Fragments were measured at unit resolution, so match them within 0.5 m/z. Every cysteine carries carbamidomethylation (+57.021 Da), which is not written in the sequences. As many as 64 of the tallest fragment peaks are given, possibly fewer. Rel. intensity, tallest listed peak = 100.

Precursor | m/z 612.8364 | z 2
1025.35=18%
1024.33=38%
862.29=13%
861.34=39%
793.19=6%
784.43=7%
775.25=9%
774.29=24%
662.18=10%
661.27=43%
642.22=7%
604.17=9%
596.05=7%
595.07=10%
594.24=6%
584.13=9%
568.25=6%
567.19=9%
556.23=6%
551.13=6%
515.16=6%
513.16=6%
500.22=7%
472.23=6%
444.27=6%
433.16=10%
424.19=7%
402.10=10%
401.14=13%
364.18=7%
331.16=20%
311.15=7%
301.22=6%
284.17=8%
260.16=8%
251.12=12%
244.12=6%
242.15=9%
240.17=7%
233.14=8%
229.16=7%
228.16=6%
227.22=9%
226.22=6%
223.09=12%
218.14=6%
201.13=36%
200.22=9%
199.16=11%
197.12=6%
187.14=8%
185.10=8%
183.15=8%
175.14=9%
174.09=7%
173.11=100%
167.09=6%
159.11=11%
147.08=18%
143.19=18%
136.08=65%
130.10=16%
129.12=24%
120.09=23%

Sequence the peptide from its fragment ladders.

The precursor ion at m/z 612.8364 carries charge 2+, so its neutral mass is 1223.658 Da.

y ladder from the C-terminus, baseline water + proton = 19.018:
y1 147.08: +128.06 = K/Q
y2 260.16: +113.08 = L/I
y3 331.16: +71.00 = A
y4 444.27: +113.11 = L/I
y6 661.27: +217.00 = possibly C(+57.02) + G
y7 774.29: +113.02 = L/I
y8 861.34: +87.05 = S
y9 1024.33: +162.99 = Y
Gap from the last y ion to MH+: 200.34 = possibly A + E, or L/I + S, or T + V

Take a proton (1.007) as the start and read the b series from the N-terminus:
b2 201.13: +200.12 = possibly A + E, or L/I + S, or T + V
b3 364.18: +163.05 = Y

That gives {200.12}YSL{217.00}LAL(K/Q); these steps do not settle the rest. Mass does not tell L from I, so L stands for either.

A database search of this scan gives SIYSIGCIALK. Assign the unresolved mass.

Gap 200.12 -> SI (200.116)
Gap 217.00 -> GC(+57.02) (217.052)
The peptide's calculated mass is 1223.658 Da.

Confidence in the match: confident
Marked peaks: 129.12 = y1-H2O, 136.08 = imm Y, 147.08 = y1, 173.11 = a2, 183.15 = b2-H2O, 201.13 = b2, 242.15 = y2-H2O, 260.16 = y2, 331.16 = y3, 364.18 = b3, 433.16 = b4-H2O, 444.27 = y4, 661.27 = y6, 662.18 = y6 M+1, 774.29 = y7, 775.25 = y7 M+1, 861.34 = y8, 862.29 = y8 M+1, 1024.33 = y9, 1025.35 = y9 M+1